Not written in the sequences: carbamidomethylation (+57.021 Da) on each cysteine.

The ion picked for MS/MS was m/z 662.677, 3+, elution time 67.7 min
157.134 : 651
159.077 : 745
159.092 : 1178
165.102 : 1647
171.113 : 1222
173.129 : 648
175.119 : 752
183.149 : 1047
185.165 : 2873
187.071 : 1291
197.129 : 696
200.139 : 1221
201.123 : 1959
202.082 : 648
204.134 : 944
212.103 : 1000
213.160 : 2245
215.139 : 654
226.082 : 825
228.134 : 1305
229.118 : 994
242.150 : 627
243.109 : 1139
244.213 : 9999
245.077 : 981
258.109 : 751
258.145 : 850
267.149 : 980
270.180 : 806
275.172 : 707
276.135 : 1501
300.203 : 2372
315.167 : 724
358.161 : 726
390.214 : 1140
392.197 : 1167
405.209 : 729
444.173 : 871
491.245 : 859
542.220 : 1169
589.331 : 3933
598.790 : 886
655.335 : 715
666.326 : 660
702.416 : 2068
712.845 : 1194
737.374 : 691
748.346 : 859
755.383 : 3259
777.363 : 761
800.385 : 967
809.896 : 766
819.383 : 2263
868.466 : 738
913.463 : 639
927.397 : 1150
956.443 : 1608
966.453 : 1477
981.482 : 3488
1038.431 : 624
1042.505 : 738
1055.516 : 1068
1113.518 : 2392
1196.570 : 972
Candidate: ADEQIKDLENQISNLQK, 90%
Mods: none
Elemental formula: C83H140N24O32
Calculated mass: 1985.0065 Da
Matched intensity: 15%
Cleavages seen: 8 of 16
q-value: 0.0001
Protein: Calponin-homology (CH) domain-containing protein (EHI_011660, B1N2H9)
Position in protein: 703-719
Protein's organism: Entamoeba histolytica
Precursor neutral mass: 1985.009 Da
Order not shown by the fragments: A1-D2, E3-Q4, I5-D7, N10-Q11, S13-L15, Q16-K17
Annotated peaks:
  275.172 y_2
  589.331 y_5
  702.416 y_6
  187.071 b_2
  444.173 b_4
  800.385 b_7
  913.463 b_8
  1042.505 b_9
  258.145 y_2-17
  159.077 a_2

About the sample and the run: Taxon: Entamoeba histolytica HM-1:IMSS. The study asks which proteins bind the Rho small GTPase EhRacM, a negative regulator of macropinocytosis in Entamoeba histolytica. HA-tagged EhRacM and an empty HA vector (mock) were expressed in trophozoites, crosslinked, and immunoprecipitated with anti-HA. Three independent co-IP pairs were analysed by shotgun proteomics. Conditions of this sample: strain: HM-1:IMSS; material: trophozoites; genotype: empty vector (pEhEx-HA mock); treatment: DSP crosslinking; medium: BIS medium; extract: anti-HA co-immunoprecipitation eluate. Digestion: trypsin. The mass spectrometer used for acquisition was Orbitrap Fusion Lumos.